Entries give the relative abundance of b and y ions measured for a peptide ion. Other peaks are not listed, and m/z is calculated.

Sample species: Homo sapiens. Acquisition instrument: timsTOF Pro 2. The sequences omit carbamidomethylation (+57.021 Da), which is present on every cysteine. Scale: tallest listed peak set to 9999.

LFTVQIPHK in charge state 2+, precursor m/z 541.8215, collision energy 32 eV
494.309 / 9999 y4
362.207 / 9042 b3
969.552 / 8173 y8
461.276 / 8085 b4
622.367 / 7914 y5
822.483 / 7738 y7
284.172 / 7304 y2
721.436 / 7304 y6
261.160 / 6088 b2
381.224 / 5566 y3

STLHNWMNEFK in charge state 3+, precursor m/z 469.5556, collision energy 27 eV
553.248 / 9999 y8(2+)
553.273 / 9647 b5
609.790 / 6991 y9(2+)
537.267 / 6923 y4
739.352 / 6015 b6
668.307 / 5805 y5
294.181 / 5522 y2
423.224 / 4475 y3
968.429 / 3427 y7

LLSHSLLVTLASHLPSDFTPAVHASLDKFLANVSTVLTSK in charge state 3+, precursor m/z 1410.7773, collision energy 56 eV
1412.256 / 9999 b27(2+)
764.466 / 8466 b7
1148.704 / 7655 b11
448.277 / 6215 y4
1223.671 / 5766 y23(2+)
1476.303 / 5136 b28(2+)
1372.795 / 4414 b13
547.345 / 4323 y5
651.382 / 4143 b6
966.533 / 810 b18(2+)
1684.398 / 810 y32(2+)

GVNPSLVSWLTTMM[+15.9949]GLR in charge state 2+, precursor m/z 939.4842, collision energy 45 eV
623.300 / 9999 y5
724.348 / 7553 y6
667.377 / 6923 b7
1053.573 / 6855 b10
940.489 / 5732 b9
345.224 / 5244 y3
1255.668 / 5175 b12
938.480 / 4895 y8
455.225 / 4685 b5
825.396 / 4614 y7
1310.660 / 3986 y11
1124.559 / 3357 y9
568.309 / 3076 b6
1510.776 / 2798 y13
1423.744 / 1538 y12
1211.591 / 979 y10

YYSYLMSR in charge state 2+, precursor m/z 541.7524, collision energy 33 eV
756.371 / 9999 y6
506.276 / 2514 y4
669.339 / 2495 y5
414.166 / 1573 b3
919.434 / 1501 y7
262.151 / 1356 y2
393.191 / 1302 y3
327.134 / 995 b2

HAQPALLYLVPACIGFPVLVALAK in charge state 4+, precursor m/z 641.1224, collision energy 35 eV
728.423 / 9999 y14(2+)
614.424 / 8861 y6
405.776 / 8373 y8(2+)
1007.567 / 6991 b9
1106.636 / 6908 b10
713.492 / 6664 y7
505.252 / 5693 b5
504.287 / 5449 b9(2+)
731.420 / 4877 b7
894.483 / 4714 b8
957.613 / 4633 y9
1274.726 / 4145 b12
810.545 / 3659 y8
618.336 / 3576 b6
1014.635 / 2602 y10
1287.749 / 2519 y12
253.130 / 813 b5(2+)
501.340 / 732 y5
834.500 / 732 y16(2+)
876.469 / 732 b16(2+)

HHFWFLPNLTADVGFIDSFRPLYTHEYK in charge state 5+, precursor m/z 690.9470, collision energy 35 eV
439.219 / 9999 y3
1079.534 / 9726 y18(2+)
1079.521 / 9101 b8
608.273 / 7997 b4
304.640 / 7792 b4(2+)
740.362 / 6894 b12(2+)
477.240 / 6689 y7(2+)
986.502 / 6689 y16(2+)
378.174 / 6274 b5(2+)
834.923 / 6205 y13(2+)
891.941 / 6137 b15(2+)
720.867 / 5517 y11(2+)
310.176 / 5449 y2
1044.015 / 5449 y17(2+)
677.325 / 5380 y5
868.425 / 5170 b6
755.341 / 5102 b5
936.968 / 4965 y15(2+)
1186.600 / 4897 y20(2+)
1192.605 / 4826 b9
576.278 / 4550 y4
275.125 / 4414 b2
908.457 / 4414 y14(2+)
965.478 / 4138 b7
422.194 / 3999 b3
434.716 / 3930 b6(2+)
778.381 / 3586 y12(2+)
1130.058 / 3242 y19(2+)
483.243 / 3034 b7(2+)
540.264 / 690 b8(2+)

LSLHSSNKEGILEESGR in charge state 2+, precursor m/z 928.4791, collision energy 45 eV
448.215 / 9999 y4
690.342 / 9652 y6
803.426 / 6733 y7
451.266 / 3911 b4
1053.532 / 3464 b10
1166.616 / 3366 b11
1231.628 / 2822 y11
1408.743 / 1881 b13
577.258 / 1188 y5